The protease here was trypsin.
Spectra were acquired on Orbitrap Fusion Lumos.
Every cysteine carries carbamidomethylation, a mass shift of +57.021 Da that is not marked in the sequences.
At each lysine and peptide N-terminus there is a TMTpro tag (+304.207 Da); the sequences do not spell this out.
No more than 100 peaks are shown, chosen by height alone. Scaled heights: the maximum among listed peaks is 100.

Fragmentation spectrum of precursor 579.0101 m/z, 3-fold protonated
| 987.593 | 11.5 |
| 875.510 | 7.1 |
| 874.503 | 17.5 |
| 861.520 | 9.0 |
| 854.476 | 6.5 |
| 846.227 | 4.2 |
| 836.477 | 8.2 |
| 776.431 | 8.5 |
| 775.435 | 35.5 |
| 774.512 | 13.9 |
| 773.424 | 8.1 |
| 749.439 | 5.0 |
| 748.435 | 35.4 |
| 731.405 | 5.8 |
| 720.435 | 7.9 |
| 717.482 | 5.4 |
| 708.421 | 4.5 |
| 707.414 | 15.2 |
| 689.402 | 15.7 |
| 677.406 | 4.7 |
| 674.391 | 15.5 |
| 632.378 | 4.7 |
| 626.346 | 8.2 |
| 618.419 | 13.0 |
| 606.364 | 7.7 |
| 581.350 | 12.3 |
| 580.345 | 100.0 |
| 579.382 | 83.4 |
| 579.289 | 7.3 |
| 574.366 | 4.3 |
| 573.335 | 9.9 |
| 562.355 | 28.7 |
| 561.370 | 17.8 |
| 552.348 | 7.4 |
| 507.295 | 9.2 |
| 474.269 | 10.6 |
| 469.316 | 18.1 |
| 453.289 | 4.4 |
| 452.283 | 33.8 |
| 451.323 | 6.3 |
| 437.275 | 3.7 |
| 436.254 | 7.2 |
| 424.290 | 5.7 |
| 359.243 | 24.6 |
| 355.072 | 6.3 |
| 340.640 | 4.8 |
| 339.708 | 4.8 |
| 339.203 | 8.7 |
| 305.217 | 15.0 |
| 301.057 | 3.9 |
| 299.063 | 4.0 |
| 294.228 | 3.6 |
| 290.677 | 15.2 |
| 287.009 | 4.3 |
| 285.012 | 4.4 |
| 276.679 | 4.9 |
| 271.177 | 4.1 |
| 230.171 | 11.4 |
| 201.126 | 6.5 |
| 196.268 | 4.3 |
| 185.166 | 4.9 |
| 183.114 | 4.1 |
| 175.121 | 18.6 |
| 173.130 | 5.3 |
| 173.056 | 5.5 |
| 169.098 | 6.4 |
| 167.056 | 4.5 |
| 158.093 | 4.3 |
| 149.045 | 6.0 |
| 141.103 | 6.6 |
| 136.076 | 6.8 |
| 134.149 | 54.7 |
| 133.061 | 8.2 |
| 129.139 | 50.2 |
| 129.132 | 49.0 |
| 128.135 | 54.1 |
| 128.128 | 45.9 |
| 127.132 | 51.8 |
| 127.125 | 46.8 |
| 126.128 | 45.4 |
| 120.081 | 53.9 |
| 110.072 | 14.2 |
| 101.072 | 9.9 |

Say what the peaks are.
175.12 (y1 +R), 359.24 (y3 +AL), 474.27 (y4 +D), 573.34 (y5 +V), 674.39 (y6 +T), 775.44 (y7 +T), 874.50 (y8 +V), 987.59 (y9 +L), 452.28 (b1 +F), 677.41 (b3 +QP), 748.44 (b4 +A), 861.52 (b5 +L), 158.09 (y1-NH3), 271.18 (y2-NH3), 731.41 (b4-NH3), 424.29 (a1), 552.35 (a2), 141.10 (internal PA-CO), 169.10 (internal PA), 173.13 (internal VT-CO), 183.11 (internal VT-H2O), 201.13 (internal VT), 101.07 (immonium Q), 120.08 (immonium F), 305.22 (intact tag), 126.13 (reporter), 127.13 (reporter), 127.13 (reporter), 128.13 (reporter), 128.14 (reporter), 129.13 (reporter), 129.14 (reporter), 134.15 (reporter), 453.29 (b1 13C), 749.44 (b4 13C), 875.51 (y8 13C)

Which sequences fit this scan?
FQPALVTTVDALR (prob. 0.99)

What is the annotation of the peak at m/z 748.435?
m/z 748.435 is identified as b4, representing the first 4 residues (FQPA), charge 1+.

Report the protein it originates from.
Ubiquitin carboxyl-terminal hydrolase 24 (Usp24, B1AY13), residues 372 to 384.

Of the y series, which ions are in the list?
y1, y3, y4, y5, y6, y7, y8 and y9.